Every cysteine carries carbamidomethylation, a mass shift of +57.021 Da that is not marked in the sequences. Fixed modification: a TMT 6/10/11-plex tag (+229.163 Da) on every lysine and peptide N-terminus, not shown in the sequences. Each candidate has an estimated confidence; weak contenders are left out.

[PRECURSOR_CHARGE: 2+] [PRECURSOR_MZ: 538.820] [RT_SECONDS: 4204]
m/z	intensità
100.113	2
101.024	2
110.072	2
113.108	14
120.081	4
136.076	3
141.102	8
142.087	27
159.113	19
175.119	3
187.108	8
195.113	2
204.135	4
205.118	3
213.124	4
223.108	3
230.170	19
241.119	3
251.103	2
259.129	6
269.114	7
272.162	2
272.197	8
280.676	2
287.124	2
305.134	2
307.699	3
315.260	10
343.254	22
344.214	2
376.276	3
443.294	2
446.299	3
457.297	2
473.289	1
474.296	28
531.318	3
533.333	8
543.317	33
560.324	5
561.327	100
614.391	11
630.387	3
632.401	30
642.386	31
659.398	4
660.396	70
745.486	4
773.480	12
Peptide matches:
1) IMSVLER, 0.95
Mods: only the fixed ones | Formula: C44[13C]4H86N11[15N]O13S | Theoretical neutral mass: 1075.6263 Da | Explained intensity: 73% | Cleavages seen: 6 of 6 | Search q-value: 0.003
Assignments:
561.33: b3
660.40: b4
543.32: b3-H2O
642.39: b4-H2O
632.40: a4
474.30: b2
343.25: b1
230.17: whole tag
159.11: internal SV-CO
773.48: b5
315.26: a1
533.33: a3
187.11: internal SV
745.49: a5
175.12: y1
446.30: a2

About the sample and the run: Material from Mus musculus was analysed. The sample: material: skeletal muscle. Proteins were cut into peptides with trypsin. MS instrument: Q Exactive HF.